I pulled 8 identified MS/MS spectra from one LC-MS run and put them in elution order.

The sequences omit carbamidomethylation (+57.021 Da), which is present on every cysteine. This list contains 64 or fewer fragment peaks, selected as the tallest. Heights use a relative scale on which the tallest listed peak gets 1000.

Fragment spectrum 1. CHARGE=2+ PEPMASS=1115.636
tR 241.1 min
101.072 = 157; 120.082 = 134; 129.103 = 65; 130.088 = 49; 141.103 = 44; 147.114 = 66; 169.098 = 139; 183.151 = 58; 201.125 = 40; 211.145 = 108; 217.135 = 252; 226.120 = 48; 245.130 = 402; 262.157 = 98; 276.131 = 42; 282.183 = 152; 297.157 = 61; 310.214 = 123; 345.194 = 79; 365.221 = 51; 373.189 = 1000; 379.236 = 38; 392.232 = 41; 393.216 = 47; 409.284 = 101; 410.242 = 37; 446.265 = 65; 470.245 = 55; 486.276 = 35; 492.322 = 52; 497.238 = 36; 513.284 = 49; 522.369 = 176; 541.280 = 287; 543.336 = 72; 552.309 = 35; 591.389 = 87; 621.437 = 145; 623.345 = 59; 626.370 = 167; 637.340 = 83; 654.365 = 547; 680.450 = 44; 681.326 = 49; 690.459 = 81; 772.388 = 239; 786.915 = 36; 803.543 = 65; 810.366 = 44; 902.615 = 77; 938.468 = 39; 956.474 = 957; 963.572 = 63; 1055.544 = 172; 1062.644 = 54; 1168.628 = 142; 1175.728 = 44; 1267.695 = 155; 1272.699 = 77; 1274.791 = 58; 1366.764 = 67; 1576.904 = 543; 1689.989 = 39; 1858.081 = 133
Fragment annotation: 373.189 b3; 956.474 y10; 654.365 b6; 1576.904 y16; 245.130 b2; 541.280 b5; 217.135 a2; 772.388 y8; 522.369 PLVVL internal; 1055.544 y11; 626.370 a6; 101.072 Imm-Q; 1267.695 y13; 282.183 PAL internal; 621.437 PLVVLV internal; 1168.628 y12; 169.098 PA internal; 120.082 Imm-F; 1858.081 y19; 310.214 PLV internal; 211.145 LP internal; 409.284 PLVV internal; 591.389 PALPLV internal; 637.340 b6-17; 345.194 a3; 1366.764 y14; 147.114 y1; 446.265 y4; 129.103 y1-18; 963.572 b9; 297.157 QPA internal; 183.151 LP-28 internal; 1274.791 b12; 470.245 b4; 1062.644 b10; 492.322 PALPL internal; 513.284 a5; 130.088 y1-17; 226.120 QP internal; 1175.728 b11; 141.103 PA-28 internal; 938.468 y10-18; 1689.989 y17; 379.236 PALP internal; 410.242 QPAL internal; 497.238 PGGDAV internal
Best hit: PFQPALPLVVLVPSPGGDAVEK
Confidence in the match: 0.99
Other contenders: none close

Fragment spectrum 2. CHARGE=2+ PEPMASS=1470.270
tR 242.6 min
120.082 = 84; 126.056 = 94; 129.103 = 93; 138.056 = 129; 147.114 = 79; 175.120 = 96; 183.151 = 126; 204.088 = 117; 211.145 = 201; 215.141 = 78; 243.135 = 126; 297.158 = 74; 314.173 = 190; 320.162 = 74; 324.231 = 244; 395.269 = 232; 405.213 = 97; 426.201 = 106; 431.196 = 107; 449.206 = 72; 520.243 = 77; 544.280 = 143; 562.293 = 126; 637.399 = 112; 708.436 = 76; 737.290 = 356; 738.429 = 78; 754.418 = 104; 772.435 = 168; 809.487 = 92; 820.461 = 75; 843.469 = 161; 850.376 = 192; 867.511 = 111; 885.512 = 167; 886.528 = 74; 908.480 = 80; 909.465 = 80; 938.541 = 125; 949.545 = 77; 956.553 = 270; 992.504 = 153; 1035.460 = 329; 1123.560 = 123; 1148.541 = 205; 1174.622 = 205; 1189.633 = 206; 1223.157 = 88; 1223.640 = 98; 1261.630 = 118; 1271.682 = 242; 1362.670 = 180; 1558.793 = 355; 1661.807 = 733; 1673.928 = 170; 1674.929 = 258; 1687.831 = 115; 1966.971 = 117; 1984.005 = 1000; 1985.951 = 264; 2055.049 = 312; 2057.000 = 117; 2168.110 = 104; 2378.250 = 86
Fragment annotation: 1984.005 y19; 737.290 y7; 1558.793 y15; 1035.460 y10; 2055.049 y20; 956.553 b9; 324.231 PLL internal; 395.269 PLLA internal; 1189.633 y23(2+); 1148.541 y11; 211.145 PL internal; 850.376 y8; 314.173 b3; 1362.670 y13; 772.435 b7; 885.512 b8; 992.504 y19(2+); 544.280 b5-18; 562.293 b5; 243.135 b2; 183.151 PL-28 internal; 938.541 b9-18; 1261.630 y12; 1966.971 y19-17; 1687.831 y16; 867.511 b8-18; 426.201 PAQE internal; 2168.110 y21; 754.418 b7-18; 405.213 y4; 129.103 y1-18; 2378.250 y23; 120.082 Imm-F; 147.114 y1; 215.141 a2; 520.243 y5; 320.162 AFT internal; 297.158 PAQ internal; 449.206 EAFT internal
Best hit: IEAFTPLLAPAQEPVTLLGQIGCDSNGK
Confidence in the match: 0.99
Other contenders: none close

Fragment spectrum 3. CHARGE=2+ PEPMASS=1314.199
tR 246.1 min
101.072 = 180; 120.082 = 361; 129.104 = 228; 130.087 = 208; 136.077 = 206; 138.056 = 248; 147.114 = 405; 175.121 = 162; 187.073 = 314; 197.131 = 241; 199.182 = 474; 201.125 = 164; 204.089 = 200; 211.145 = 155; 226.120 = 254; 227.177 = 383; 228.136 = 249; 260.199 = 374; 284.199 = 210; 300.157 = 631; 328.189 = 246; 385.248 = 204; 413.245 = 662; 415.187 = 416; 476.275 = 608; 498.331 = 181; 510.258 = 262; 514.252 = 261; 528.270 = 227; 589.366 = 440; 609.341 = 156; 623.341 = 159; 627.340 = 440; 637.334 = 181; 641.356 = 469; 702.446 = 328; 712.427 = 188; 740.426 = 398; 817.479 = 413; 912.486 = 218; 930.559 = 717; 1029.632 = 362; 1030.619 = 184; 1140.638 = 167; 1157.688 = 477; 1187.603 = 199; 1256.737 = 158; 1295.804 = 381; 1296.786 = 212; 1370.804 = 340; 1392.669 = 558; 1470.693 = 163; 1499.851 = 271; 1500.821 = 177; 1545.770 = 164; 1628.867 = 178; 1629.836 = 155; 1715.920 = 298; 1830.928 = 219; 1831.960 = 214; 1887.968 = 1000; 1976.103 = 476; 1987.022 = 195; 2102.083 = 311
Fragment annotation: 1887.968 y17; 930.559 y8; 413.245 b4; 300.157 LGE internal; 476.275 y4; 1157.688 y10; 199.182 a2; 641.356 b6; 589.366 y5; 415.187 GELD internal; 817.479 y7; 147.114 y1; 740.426 b7; 227.177 b2; 260.199 y2; 1029.632 y9; 1370.804 y12; 702.446 y6; 187.073 GE internal; 2102.083 y19; 1715.920 y15; 1499.851 y13; 228.136 VQ internal; 328.189 LDV internal; 129.104 y1-18; 1830.928 y16; 912.486 b9; 284.199 b3; 130.087 y1-17; 385.248 a4; 1987.022 y18; 712.427 a7; 101.072 Imm-Q; 1628.867 y14; 201.125 LS internal; 1470.693 b14; 623.341 b6-18; 1256.737 y11
Best hit: LLGELDVGDSEENVQVLDLLSELK
Confidence in the match: 0.99
Other contenders: none close

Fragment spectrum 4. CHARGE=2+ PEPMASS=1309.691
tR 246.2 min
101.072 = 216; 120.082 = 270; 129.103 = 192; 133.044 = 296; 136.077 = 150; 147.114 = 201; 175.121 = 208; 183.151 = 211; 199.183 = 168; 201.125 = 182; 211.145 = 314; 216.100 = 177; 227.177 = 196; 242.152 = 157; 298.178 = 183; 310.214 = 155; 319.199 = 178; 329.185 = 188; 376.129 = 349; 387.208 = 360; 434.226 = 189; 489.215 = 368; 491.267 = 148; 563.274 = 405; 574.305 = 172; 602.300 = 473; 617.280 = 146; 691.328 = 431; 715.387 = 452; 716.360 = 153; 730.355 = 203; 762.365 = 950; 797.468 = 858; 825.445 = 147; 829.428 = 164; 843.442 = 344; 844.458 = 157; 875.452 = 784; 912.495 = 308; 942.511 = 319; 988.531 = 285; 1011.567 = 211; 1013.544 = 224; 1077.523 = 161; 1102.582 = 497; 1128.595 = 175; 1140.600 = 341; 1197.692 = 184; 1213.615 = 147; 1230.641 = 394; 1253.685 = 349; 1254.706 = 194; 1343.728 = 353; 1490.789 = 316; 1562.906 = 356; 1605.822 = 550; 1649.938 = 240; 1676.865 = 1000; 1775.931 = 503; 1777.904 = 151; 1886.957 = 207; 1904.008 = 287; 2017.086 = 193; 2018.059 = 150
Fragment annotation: 1676.865 y15; 762.365 y7; 875.452 y8; 1605.822 y14; 1775.931 y16; 1102.582 y10; 602.300 b5; 715.387 b6; 691.328 y6; 563.274 y5; 1230.641 y11; 489.215 LCSQ internal; 387.208 b3; 1343.728 y12; 376.129 CSQ internal; 843.442 b7; 942.511 b8; 1490.789 y13; 133.044 Imm-C(cam); 1904.008 y17; 988.531 y9; 120.082 Imm-F; 1013.544 b9; 101.072 Imm-Q; 1886.957 y17-17; 147.114 y1; 227.177 b2; 2017.086 y18; 129.103 y1-18; 434.226 y4; 329.185 SQL internal; 201.125 y2-17; 319.199 y3; 216.100 SQ internal; 1128.595 b10; 574.305 a5; 199.183 a2; 242.152 QL internal; 1213.615 y11-17; 825.445 b7-18
Best hit: LLCSQLQVADFLQNILAQEDTAK
Confidence in the match: 0.99
Other contenders: none close

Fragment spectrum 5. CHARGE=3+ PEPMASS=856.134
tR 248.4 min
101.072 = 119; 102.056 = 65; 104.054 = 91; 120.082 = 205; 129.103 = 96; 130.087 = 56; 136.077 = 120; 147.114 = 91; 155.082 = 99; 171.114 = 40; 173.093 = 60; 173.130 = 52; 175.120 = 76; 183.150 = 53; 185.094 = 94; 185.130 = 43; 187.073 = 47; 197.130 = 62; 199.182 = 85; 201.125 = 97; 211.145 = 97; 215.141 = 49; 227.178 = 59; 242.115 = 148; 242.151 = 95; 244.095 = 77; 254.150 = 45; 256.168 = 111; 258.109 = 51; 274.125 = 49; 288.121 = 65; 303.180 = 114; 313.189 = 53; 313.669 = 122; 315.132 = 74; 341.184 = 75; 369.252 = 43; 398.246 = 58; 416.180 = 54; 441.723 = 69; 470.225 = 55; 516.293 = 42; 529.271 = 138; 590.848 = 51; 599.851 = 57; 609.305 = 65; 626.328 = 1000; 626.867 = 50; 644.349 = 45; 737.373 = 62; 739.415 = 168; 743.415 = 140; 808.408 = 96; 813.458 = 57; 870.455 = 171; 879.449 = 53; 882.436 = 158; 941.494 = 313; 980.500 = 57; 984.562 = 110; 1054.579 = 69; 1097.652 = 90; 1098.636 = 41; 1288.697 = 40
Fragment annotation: 626.328 y5; 941.494 y8; 870.455 y7; 739.415 y6; 743.415 b7; 529.271 y4; 313.669 y5(2+); 101.072 Imm-Q; 303.180 y2; 256.168 b3; 984.562 b9; 155.082 TA-18 internal; 211.145 LP internal; 242.151 LQ internal; 104.054 Imm-M; 1097.652 b10; 199.182 LI-28 internal; 244.095 DQ internal; 175.120 y1; 315.132 ADQ internal; 1054.579 y9; 288.121 TAD internal; 609.305 y5-17; 102.056 Imm-E; 197.130 LT-18 internal; 173.093 TA internal; 227.178 LI internal; 416.180 TADQ internal; 313.189 QIA internal; 183.150 LP-28 internal; 258.109 EQ internal; 215.141 LT internal; 187.073 AD internal; 644.349 b6; 185.130 AL internal; 369.252 b4; 516.293 b5
Best hit: AALIM(+15.99)QVLQLTADQIAMLPPEQR
Confidence in the match: 0.99
Other contenders: none close

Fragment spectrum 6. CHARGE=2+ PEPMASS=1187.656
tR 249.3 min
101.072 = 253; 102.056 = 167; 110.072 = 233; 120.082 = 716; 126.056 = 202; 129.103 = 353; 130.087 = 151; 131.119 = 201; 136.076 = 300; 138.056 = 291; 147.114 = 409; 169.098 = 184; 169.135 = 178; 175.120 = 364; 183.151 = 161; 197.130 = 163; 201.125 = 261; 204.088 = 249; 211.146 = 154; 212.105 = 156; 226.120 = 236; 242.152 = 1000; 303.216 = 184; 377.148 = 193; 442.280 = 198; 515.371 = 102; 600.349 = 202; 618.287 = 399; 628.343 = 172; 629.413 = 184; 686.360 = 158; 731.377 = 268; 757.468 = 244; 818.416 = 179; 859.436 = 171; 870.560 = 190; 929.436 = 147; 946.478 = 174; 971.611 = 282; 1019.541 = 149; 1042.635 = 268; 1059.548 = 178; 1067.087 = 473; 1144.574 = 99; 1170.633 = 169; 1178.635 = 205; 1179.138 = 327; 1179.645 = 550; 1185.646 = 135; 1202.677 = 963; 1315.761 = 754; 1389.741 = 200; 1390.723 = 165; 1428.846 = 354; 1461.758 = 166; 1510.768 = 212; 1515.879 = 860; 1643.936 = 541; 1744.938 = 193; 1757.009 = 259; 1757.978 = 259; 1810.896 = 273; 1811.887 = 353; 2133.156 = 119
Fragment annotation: 242.152 b2; 1202.677 y10; 1515.879 y13; 1315.761 y11; 120.082 Imm-F; 1179.645 parent-17(2+) 13C; 1643.936 y14; 1067.087 y18(2+); 147.114 y1; 618.287 b5; 1428.846 y12; 129.103 y1-18; 1179.138 parent-17(2+); 971.611 y8; 1042.635 y9; 731.377 b6; 201.125 SL internal; 1757.009 y15; 101.072 Imm-Q; 757.468 y6; 377.148 FND internal; 870.560 y7; 629.413 y5; 303.216 y2; 1059.548 b9; 946.478 b8; 859.436 b7; 130.087 y1-17; 929.436 b8-17; 1185.646 y10-17; 2133.156 y18; 515.371 y4
Best hit: IQFNDLQSLLCATLQNVLRK
Confidence in the match: 0.99
Other contenders: none close

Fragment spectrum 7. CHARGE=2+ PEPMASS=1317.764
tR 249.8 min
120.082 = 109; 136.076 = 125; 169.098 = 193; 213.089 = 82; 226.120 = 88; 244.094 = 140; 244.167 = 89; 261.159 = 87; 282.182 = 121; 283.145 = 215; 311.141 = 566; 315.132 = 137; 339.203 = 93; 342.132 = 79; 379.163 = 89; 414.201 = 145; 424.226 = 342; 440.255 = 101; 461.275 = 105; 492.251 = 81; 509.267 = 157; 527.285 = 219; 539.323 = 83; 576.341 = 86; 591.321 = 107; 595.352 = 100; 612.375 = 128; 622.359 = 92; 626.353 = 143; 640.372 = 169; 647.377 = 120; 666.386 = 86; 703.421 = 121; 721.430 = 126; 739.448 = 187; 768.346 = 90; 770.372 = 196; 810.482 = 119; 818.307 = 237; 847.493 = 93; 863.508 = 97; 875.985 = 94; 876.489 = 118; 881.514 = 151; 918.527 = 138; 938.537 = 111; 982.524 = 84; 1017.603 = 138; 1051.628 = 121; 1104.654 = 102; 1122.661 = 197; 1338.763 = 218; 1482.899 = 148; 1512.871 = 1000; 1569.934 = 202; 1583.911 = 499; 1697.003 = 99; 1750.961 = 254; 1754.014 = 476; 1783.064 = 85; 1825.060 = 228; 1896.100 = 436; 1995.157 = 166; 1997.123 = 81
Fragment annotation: 1512.871 y16; 1583.911 y17; 1754.014 y19; 1896.100 y21; 1825.060 y20; 527.285 b6; 1122.661 b13; 169.098 PA internal; 739.448 b8; 640.372 b7; 1995.157 y22; 509.267 b6-18; 881.514 b10; 918.527 y10; 1017.603 y11; 612.375 a7; 721.430 b8-18; 282.182 PAL internal; 1051.628 b12; 647.377 y7; 810.482 b9; 938.537 b11; 1104.654 b13-18; 595.352 PAEVVV internal; 1697.003 y18; 863.508 b10-18; 847.493 y9; 339.203 GPAL internal; 622.359 b7-18; 226.120 GPA internal; 576.341 y6
Best hit: LSTGPALVAAGLAPAEVVVATVASSGVVK
Confidence in the match: 0.90
Other contenders: none close

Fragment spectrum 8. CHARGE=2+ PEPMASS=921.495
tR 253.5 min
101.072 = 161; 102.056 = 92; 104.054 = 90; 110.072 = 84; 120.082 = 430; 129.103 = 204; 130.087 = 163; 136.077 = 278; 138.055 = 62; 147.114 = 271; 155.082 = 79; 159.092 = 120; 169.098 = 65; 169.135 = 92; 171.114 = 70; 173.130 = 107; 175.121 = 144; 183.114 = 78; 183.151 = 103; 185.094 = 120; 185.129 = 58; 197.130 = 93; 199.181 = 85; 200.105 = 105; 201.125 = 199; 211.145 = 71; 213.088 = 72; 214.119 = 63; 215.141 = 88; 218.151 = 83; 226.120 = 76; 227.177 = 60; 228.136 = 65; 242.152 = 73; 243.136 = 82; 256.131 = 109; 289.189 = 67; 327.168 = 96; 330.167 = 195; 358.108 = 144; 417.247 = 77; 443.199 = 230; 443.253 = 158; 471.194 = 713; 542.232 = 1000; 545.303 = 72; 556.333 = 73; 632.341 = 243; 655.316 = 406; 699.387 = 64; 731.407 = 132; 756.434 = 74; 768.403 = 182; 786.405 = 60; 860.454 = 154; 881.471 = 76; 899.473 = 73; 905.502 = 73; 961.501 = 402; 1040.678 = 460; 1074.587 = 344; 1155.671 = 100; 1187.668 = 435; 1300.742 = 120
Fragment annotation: 542.232 b5; 471.194 b4; 1187.668 y11; 655.316 b6; 961.501 y9; 1074.587 y10; 147.114 y1; 632.341 y6; 443.199 a4; 129.103 y1-18; 201.125 y2-17; 330.167 TEV internal; 768.403 b7; 130.087 y1-17; 101.072 Imm-Q; 443.253 LTEV internal; 860.454 y8; 358.108 b3; 731.407 y7; 1300.742 y12; 200.105 QA internal; 197.130 LT-18 internal; 102.056 Imm-E; 104.054 Imm-M; 215.141 LT internal; 199.181 IL-28 internal; 218.151 y2; 417.247 y4; 545.303 y5; 289.189 y3; 227.177 IL internal; 185.129 LA internal
Best hit: (-17.03)-QDMLAILLTEVSQQAAK
Confidence in the match: 0.99
Other contenders: none close

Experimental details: The sample was taken from Homo sapiens. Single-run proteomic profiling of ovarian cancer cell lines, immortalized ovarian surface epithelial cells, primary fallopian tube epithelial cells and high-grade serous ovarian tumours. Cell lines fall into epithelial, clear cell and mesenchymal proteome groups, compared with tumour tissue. Sample details: material: cell line; strain: IOSE397. The enzyme used for digestion was trypsin. The experiment used HCD for fragmentation.